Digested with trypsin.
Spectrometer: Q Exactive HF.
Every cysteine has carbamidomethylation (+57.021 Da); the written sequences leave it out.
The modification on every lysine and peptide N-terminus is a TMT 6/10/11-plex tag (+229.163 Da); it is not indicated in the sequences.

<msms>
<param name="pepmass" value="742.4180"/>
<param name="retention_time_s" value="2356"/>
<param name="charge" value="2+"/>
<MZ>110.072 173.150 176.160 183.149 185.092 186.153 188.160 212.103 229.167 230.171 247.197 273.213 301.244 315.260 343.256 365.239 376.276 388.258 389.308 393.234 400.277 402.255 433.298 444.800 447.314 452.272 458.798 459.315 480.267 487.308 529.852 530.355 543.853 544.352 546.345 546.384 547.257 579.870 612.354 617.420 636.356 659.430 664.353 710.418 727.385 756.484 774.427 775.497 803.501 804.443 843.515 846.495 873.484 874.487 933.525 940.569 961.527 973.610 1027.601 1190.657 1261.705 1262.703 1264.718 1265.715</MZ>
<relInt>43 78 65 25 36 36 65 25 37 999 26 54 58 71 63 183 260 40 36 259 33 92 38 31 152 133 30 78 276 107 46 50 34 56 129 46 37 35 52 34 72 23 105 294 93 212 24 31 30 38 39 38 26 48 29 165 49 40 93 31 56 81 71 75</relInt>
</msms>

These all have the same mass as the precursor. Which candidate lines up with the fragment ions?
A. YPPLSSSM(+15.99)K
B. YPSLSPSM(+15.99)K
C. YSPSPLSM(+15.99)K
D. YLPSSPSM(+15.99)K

Select C (YSPSPLSM(+15.99)K).

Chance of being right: 99%
Fragment assignments:
230.171,whole tag
365.239,a1
376.276,y1
393.234,b1
452.272,a2
459.315,y2-CH4SO
480.267,b2
546.345,y3-CH4SO
636.356,a4
659.430,y4-CH4SO
664.353,b4
710.418,prec-CH4SO(2+)
756.484,y5-CH4SO
843.515,y6-CH4SO
846.495,a6
874.487,b6
933.525,a7
940.569,y7-CH4SO
961.527,b7
1027.601,y8-CH4SO
Likely co-fragmented peptide: KSEIGIAM(+15.99)GSGTAVAK (3+, m/z 741.77): y2 447.314, y3 546.384, y4 617.420, b3 803.501, b5 973.610